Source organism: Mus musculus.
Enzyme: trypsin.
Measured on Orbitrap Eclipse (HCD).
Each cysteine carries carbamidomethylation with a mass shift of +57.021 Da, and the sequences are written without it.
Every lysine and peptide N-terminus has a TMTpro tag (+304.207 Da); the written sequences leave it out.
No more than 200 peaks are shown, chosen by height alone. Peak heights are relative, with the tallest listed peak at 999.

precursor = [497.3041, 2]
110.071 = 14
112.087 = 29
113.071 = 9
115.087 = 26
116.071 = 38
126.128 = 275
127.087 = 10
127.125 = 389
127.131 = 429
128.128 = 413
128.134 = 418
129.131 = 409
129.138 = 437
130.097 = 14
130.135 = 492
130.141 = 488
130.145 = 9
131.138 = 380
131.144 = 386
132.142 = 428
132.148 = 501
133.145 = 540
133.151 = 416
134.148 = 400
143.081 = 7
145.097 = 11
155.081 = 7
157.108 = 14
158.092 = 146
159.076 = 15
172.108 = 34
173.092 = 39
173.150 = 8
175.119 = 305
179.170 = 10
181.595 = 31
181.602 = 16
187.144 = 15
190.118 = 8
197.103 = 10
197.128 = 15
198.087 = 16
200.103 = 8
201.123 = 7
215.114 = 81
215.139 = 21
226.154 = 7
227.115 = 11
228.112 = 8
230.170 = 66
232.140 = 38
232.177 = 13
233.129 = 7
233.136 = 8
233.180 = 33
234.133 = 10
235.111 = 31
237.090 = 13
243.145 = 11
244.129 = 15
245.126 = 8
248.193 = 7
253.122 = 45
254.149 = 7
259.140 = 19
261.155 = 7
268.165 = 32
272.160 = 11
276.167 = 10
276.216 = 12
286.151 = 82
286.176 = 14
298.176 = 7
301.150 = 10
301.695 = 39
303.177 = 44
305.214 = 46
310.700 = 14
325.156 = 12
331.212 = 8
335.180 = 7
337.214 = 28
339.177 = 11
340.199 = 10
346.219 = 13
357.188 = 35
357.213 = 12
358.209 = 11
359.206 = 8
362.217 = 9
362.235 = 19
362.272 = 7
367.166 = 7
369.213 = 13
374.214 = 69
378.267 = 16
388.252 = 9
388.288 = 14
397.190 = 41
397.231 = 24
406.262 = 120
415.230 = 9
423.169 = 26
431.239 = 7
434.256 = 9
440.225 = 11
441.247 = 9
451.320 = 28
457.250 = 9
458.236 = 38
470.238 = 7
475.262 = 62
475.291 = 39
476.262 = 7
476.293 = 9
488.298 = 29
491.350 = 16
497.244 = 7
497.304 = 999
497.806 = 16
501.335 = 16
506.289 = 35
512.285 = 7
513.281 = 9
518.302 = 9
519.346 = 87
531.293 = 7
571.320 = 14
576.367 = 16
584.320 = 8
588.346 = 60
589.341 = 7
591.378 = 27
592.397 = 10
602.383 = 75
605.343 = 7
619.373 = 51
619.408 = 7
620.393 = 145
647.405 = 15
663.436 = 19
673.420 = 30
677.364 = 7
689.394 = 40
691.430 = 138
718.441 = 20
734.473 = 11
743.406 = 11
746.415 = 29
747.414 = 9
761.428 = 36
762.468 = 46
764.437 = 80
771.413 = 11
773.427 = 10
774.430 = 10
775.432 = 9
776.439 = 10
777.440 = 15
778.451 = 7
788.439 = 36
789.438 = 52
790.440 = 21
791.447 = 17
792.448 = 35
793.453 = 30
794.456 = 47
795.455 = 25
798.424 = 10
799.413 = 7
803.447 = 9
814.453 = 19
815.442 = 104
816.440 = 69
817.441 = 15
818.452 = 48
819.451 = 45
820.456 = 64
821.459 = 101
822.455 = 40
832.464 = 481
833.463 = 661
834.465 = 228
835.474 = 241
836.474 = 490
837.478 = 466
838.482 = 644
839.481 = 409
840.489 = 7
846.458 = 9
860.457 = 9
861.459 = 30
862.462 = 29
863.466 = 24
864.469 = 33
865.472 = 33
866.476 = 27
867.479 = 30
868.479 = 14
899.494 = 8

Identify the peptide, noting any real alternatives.
TITAAGR (confidence 99%)

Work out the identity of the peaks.
y1 175.119, y2 232.140, y3 303.177, y4 374.214, y5 475.262, y6 588.346, b1 406.262, b2 519.346, b3 620.393, b4 691.430, b5 762.468, y1-H2O 157.108, y1-NH3 158.092, y2-NH3 215.114, y3-NH3 286.151, y4-NH3 357.188, y5-H2O 457.250, y5-NH3 458.236, y6-NH3 571.320, b2-H2O 501.335, b3-H2O 602.383, b4-H2O 673.420, a1 378.267, a2 491.350, a3 592.397, a4 663.436, a5 734.473, parent-H2O(2+) 488.298, parent(2+) 497.304, internal AAG 200.103, internal TAA 244.129, internal ITA-H2O 268.165, internal ITA 286.176, internal TAAG 301.150, internal ITAA 357.213, imm(R-NH3) 112.087, intact tag 305.214, tag reporter 126.128, tag reporter 127.125, tag reporter 127.131, tag reporter 128.128, tag reporter 128.134, tag reporter 129.131, tag reporter 129.138, tag reporter 130.135, tag reporter 130.141, tag reporter 130.145, tag reporter 131.138, tag reporter 131.144, tag reporter 132.142, tag reporter 132.148, tag reporter 133.145, tag reporter 133.151, tag reporter 134.148, y5 M+1 476.262, parent(2+) M+1 497.806

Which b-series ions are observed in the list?
b1, b2, b3, b4 and b5.